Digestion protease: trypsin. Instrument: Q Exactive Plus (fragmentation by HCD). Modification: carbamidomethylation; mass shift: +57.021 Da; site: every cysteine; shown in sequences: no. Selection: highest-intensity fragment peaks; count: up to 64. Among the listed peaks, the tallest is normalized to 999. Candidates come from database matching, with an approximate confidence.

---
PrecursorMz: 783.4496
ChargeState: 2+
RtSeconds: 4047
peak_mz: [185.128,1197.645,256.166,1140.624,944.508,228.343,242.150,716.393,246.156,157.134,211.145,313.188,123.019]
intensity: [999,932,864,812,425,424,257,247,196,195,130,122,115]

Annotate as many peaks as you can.
y2 +AR (246.16); y6 (716.39); y8 +DI (944.51); y10 +PV (1140.62); y11 +G (1197.65); b2 +AL (185.13); b3 +A (256.17); a2 (157.13); internal ALG (242.15)

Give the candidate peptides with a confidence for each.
{"ALALGPVDILEVEAR": "99%"}

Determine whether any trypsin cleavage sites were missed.
None present.

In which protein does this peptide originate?
Ribosomal RNA large subunit methyltransferase H (rlmH, Q9A2X3), residues 34 to 48.

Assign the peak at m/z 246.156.
The peak at m/z 246.156 belongs to y2, i.e. the last 2 residues (AR), charge 1+.